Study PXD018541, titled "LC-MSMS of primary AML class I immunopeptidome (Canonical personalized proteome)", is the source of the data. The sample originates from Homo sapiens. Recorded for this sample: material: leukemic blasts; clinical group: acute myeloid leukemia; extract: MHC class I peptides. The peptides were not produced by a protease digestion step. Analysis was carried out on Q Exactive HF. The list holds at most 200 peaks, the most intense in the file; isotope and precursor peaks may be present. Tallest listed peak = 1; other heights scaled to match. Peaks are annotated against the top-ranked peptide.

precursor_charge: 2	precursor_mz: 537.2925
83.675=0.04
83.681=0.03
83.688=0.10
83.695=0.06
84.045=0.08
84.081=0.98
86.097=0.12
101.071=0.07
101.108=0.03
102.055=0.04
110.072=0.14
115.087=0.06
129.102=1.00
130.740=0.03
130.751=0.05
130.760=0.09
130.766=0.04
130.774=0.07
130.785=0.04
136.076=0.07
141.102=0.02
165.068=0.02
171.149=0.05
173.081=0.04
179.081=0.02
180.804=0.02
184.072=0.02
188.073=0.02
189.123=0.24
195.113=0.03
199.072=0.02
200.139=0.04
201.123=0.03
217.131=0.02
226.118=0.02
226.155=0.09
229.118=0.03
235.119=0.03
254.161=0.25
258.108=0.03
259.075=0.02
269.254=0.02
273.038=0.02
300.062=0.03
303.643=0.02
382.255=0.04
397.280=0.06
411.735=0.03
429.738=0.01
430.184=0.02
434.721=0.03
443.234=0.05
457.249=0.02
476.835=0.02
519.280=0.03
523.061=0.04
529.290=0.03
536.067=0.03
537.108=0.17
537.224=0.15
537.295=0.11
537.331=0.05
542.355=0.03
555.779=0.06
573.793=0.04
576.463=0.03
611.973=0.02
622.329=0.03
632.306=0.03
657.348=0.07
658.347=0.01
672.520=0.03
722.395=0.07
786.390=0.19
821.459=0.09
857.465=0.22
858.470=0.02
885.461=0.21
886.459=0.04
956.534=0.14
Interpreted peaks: 84.081 (immonium K-NH3); 254.161 (b2); 189.123 (y2); 857.465 (a7); 885.461 (b7); 786.390 (b6); 537.295 (prec 2+); 821.459 (b7-CH4SO); 84.045 (immonium E-H2O); 657.348 (b5); 722.395 (b6-CH4SO); 101.071 (immonium Q); 443.234 (b7 2+); 382.255 (b3); 102.055 (immonium E); 886.459 (b7 isotope); 101.108 (immonium K); 529.290 (b4); 434.721 (b7-NH3 2+); 858.470 (a7 isotope); 658.347 (b5 isotope)
First choice: RPKM(ox)QEVVA
Reliability: 0.99
Formula: C45H80N14O14S
Precursor error: +0.5 ppm
Protein: DNA damage-binding protein 1 (DDB1, Q16531)
Measured neutral mass: 1072.570 Da
Order not shown by the fragments: R1-P2, V8-A9